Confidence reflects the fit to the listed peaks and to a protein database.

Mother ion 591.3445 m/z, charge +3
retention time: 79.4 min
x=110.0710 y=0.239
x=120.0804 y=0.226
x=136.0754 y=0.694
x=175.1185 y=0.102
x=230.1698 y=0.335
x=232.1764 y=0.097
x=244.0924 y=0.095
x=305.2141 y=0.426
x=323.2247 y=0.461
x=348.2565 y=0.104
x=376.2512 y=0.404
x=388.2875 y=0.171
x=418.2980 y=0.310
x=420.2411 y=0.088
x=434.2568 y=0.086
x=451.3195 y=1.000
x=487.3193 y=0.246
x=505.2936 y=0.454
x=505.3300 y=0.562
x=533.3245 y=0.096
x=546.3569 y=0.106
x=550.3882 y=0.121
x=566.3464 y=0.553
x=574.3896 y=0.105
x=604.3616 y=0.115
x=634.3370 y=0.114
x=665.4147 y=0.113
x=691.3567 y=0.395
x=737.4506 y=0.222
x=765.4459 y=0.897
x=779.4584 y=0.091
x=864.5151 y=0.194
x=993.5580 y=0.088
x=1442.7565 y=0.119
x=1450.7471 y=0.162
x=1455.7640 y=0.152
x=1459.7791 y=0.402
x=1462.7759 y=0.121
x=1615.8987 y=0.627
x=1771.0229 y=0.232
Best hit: [TMTpro]-LSPYVENVDK[TMTpro]
Estimated probability: 0.90
Formula: C68[13C]14H132N14[15N]4O24; Calculated mass: 1771.0013 Da; Precursor error: +5.8 ppm; Matched intensity: 50%; Cleavages seen: 8 of 9; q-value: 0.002; Protein match: Beta/gamma crystallin domain-containing protein 3 (Crybg3, Q80W49); Residues: 309-318; Observed mass: 1771.012 Da; Residues whose order the peaks leave open: P3-Y4
Assigned peaks: 451.3195 = y1, 566.3464 = y2, 665.4147 = y3, 779.4584 = y4, 418.2980 = b1, 505.3300 = b2, 765.4459 = b4, 864.5151 = b5, 993.5580 = b6, 487.3193 = b2-H2O, 574.3896 = a3, 737.4506 = a4, 244.0924 = internal EN, 136.0754 = imm Y, 305.2141 = tag ion

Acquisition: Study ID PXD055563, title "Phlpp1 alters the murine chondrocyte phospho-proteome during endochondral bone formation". Sample origin: Mus musculus. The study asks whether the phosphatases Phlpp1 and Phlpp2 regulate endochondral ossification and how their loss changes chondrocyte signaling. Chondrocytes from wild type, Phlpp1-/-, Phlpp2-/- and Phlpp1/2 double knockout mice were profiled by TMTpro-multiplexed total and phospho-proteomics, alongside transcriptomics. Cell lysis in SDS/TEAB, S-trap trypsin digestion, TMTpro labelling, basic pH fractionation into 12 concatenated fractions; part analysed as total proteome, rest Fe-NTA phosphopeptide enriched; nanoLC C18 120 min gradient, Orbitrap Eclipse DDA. Recorded for this sample: material: chondrocytes; extract: total protein (unenriched); fraction: 06. Enzyme used for proteolysis: trypsin.